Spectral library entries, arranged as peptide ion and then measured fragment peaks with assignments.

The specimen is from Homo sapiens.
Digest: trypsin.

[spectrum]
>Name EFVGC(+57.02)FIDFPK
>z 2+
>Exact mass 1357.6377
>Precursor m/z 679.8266
Peak m/z  norm. int.  label
106.59  770
202.55  798
231.11  1576
247.15  889  internal FV
249.12  4775  a(2)
261.16  871  internal FI
277.12  1669  b(2)
313.15  779
317.12  953
320.18  1027
330.18  724
347.10  1860
348.19  843  a(3)
358.17  2859  b(3)-H2O
366.63  807
373.63  944
378.69  770
382.21  1182
389.15  760
391.23  1182  y(3)
392.23  2246
407.26  816
424.20  779
425.25  1356
434.27  843
461.20  788
462.21  898
464.23  1045
484.21  898
507.27  880
520.21  999
536.22  751  internal C(+57.02)FID
536.74  742
541.77  843  y(9)++
544.75  1705
549.29  990
561.22  880
574.26  917
575.23  1815  b(5)-H2O
582.77  1210
593.23  1256  b(5)
616.30  889
619.34  2282  y(5)
625.83  798
628.32  770
645.37  834
661.87  751
662.85  1210
695.27  1429
766.42  2878  y(6)
766.98  742
792.40  2685
793.43  1036
847.47  816
906.51  1063
926.45  1109  y(7)
977.56  1164
983.46  9999  y(8)
1082.53  5244  y(9)
1083.55  1136
1102.52  944
1148.62  1283
1187.60  908
1450.00  898
Estimated probability: 0.99

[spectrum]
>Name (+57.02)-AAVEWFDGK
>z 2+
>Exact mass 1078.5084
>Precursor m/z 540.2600
Peak m/z  norm. int.  label
226.15  668
272.17  805
280.50  414
285.15  580
289.13  362
298.12  820
299.17  554  b(3)
319.16  1947  y(3)
334.15  469
355.20  536
358.17  436
370.25  1374
378.23  639
411.23  381
415.20  1060  internal VEW
427.20  388
428.21  779  b(4)
432.16  428
435.74  1031
466.23  3017  y(4)
468.29  4126
474.27  384
486.61  536
492.29  428
499.25  506
527.35  565
534.27  425
562.27  576
567.36  1929
568.36  587
568.37  532
573.34  4887
605.83  384
614.29  558  b(5)
625.33  373
631.81  417
632.96  384
634.29  377  y(5)-H2O
642.36  1318
652.31  4231  y(5)
652.34  591
653.25  399
665.35  417
670.35  1119
677.29  469
682.39  4018
722.33  532
740.33  1256
755.44  3449
763.34  2468  y(6)-H2O
781.35  7260  y(6)
781.38  850
852.45  499
852.49  514
853.42  850
870.47  4016
871.48  514
880.42  9999  y(7)
880.46  406
909.50  436
951.46  4716  y(8)
966.53  2895
968.42  598
968.45  1640
Estimated probability: 0.85